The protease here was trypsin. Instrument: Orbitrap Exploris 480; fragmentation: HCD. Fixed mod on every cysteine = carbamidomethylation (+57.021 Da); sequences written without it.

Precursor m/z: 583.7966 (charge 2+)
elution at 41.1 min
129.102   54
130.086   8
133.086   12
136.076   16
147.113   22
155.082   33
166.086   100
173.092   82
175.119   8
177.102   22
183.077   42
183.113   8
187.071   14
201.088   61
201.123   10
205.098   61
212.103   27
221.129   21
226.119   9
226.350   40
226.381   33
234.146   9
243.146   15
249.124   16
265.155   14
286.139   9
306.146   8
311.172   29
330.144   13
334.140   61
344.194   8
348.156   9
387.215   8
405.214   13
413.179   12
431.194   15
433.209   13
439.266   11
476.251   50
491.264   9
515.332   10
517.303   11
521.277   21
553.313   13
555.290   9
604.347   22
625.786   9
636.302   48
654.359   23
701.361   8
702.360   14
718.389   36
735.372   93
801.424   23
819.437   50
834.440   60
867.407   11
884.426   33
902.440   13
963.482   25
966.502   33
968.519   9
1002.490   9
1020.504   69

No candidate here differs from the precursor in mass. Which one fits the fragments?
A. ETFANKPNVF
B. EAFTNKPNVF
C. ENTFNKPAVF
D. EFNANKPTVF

EAFTNKPNVF, candidate B. How many b and y ions match? 6 for A, 10 for B, 3 for C and 3 for D.

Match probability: 99%
Assignments: 166.09 y_1 | 173.09 a_2 | 183.08 b_2-H2O | 201.09 b_2 | 212.10 internal PN | 221.13 internal FT-CO | 243.15 internal NK | 249.12 internal FT | 265.16 y_2 | 311.17 internal PNV | 330.14 b_3-H2O | 344.19 internal TNK | 348.16 b_3 | 431.19 b_4-H2O | 439.27 internal KPNV | 476.25 y_4 | 491.26 internal FTNK | 604.35 y_5 | 701.36 y_6-NH3 | 718.39 y_6 | 801.42 y_7-H2O | 819.44 y_7 | 884.43 b_8-H2O | 902.44 b_8 | 966.50 y_8